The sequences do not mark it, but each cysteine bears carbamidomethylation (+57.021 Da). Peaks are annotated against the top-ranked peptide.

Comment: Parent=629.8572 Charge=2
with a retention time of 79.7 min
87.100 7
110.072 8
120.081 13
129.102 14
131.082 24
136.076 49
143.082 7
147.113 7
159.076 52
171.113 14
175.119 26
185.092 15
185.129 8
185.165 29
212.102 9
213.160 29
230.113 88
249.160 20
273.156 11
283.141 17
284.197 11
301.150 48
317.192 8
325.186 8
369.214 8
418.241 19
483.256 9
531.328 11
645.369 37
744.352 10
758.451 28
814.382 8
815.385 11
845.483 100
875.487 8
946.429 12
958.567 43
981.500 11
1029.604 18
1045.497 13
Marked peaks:
175.119 → y(1)+
317.192 → y(3)+
418.241 → y(4)+
531.328 → y(5)+
645.369 → y(6)+
758.451 → y(7)+
845.483 → y(8)+
958.567 → y(9)+
1029.604 → y(10)+
159.076 → b(2)+
230.113 → b(3)+
301.150 → b(4)+
212.102 → b(3)-H2O+
283.141 → b(4)-H2O+
483.256 → b(6)-H2O+
131.082 → a(2)+
273.156 → a(4)+
143.082 → int(AA)
185.129 → int(AL)
Assignment: SAAALSLNITAAR 99%
Modifications: none; Molecular formula: C53H95N17O18; Calculated monoisotopic mass: 1257.7041 Da; Precursor error: -3.4 ppm; Taxon: Nematostella vectensis; Stretches of unproven order: S1-A2

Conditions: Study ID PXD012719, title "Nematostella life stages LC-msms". Taxon: Nematostella vectensis. Digestion was done with trypsin. The measurements used Q Exactive as the mass spectrometer and HCD for fragmentation.